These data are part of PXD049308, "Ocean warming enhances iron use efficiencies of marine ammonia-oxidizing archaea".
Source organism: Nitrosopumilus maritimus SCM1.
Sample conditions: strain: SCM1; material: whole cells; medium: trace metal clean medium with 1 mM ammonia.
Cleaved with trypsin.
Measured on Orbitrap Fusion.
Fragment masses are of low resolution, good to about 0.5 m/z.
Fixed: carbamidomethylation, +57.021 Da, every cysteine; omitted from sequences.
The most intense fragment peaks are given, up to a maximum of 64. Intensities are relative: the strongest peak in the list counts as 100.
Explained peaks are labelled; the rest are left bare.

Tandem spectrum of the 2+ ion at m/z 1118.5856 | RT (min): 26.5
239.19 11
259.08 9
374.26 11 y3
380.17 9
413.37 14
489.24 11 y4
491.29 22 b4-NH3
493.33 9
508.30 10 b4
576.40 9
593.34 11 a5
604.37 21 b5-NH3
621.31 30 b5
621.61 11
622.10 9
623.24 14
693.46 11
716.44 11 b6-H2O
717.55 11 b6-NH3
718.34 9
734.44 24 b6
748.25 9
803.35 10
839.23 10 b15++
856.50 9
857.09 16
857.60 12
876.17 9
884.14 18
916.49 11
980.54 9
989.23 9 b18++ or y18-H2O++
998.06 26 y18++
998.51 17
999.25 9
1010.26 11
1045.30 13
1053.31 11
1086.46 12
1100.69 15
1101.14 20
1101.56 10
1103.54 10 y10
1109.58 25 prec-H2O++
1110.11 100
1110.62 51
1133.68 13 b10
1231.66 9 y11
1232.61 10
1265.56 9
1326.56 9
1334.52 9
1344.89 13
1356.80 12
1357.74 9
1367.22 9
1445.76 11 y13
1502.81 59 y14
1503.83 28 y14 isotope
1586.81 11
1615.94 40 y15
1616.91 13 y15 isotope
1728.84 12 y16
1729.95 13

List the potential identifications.
QLHEIIGTLQQEQGTADNIK, firm, 99%

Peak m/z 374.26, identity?
For m/z 374.26, the assignment is y3: the last 3 residues (NIK), charge 1+.

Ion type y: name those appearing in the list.
y3, y4, y10, y11, y13, y14, y15, y16 and y18.